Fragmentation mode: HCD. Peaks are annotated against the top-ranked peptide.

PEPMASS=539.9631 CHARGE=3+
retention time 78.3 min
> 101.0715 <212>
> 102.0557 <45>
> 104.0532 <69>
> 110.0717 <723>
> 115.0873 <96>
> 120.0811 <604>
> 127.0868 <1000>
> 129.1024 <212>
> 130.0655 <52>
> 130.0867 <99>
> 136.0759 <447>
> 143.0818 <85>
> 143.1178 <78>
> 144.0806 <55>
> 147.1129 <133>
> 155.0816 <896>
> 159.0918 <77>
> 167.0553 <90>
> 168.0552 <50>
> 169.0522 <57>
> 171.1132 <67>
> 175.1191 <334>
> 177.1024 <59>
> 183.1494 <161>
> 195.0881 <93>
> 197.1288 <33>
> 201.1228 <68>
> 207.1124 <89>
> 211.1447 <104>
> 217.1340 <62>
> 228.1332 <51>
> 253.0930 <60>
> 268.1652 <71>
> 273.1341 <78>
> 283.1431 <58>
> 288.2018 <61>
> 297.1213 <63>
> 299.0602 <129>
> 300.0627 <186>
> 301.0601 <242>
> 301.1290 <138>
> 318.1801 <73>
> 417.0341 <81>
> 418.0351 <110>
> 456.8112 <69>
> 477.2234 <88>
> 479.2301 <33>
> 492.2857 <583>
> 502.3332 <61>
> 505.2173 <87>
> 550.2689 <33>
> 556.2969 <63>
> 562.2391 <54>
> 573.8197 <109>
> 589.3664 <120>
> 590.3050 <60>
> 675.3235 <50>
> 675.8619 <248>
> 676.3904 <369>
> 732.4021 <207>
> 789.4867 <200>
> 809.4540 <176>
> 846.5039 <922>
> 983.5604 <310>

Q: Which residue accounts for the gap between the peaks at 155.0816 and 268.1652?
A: For a gap of 113.0836, the match is leucine or isoleucine (L/I), with residue mass 113.0841.

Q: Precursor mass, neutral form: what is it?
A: Subtract 1.00728 from the m/z and multiply the result by 3: 1616.867 Da.

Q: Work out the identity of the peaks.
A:
175.1191	y1 +R
288.2018	y2 +L
502.3332	y4 +TL
589.3664	y5 +S
676.3904	y6 +S
789.4867	y7 +L
846.5039	y8 +G
983.5604	y9 +H
492.2857	y9++
573.8197	y10++ +Y
675.8619	y12++ +GF
732.4021	y13++ +L
155.0816	b2 +GP
268.1652	b3 +L
127.0868	a2
143.1178	internal-LG-CO
171.1132	internal-LG
183.1494	internal-PL-CO
195.0881	internal-HG
201.1228	internal-LS
211.1447	internal-PL
273.1341	internal-YH-CO
301.1290	internal-YH
318.1801	internal-LGF
505.2173	internal-GFYH
110.0717	imm H
120.0811	imm F
136.0759	imm Y

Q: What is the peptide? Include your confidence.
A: GPLGFYHGLSSTLLR
Confidence: 99%

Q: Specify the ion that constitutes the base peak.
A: Ion a2 is the peak at m/z 127.0868: the first 2 residues (GP), charge 1+, minus CO.

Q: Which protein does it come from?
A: Mitochondrial ornithine transporter 1 (SLC25A15, Q9Y619), residues 165 to 179.